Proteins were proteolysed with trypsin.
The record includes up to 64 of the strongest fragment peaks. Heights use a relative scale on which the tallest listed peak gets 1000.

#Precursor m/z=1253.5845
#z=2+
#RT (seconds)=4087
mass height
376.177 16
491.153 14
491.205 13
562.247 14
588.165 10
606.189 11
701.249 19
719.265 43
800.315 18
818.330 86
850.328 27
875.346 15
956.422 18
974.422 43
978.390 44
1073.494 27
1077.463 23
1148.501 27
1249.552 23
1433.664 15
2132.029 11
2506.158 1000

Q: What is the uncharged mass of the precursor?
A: Taking the proton mass 1.00728 off the m/z and then multiplying by 2 gives 2505.154 Da.

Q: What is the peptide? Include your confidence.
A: GC[+57.0215]SADDIVGVVAITAVQC[+57.0215]QADDNK
Match confidence: confident
Alternatives: none

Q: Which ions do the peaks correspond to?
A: y3 376.177; b5 491.153; y4 491.205; y5 562.247; b6-H2O 588.165; b6 606.189; b7-H2O 701.249; b7 719.265; b8-H2O 800.315; b8 818.330; y7 850.328; b9 875.346; b10-H2O 956.422; b10 974.422; y8 978.390; b11 1073.494; y9 1077.463; y10 1148.501; y11 1249.552; y13 1433.664; precursor 2506.158

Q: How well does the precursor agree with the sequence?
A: The deviation from the calculated m/z of 1253.5811 is +2.7 ppm.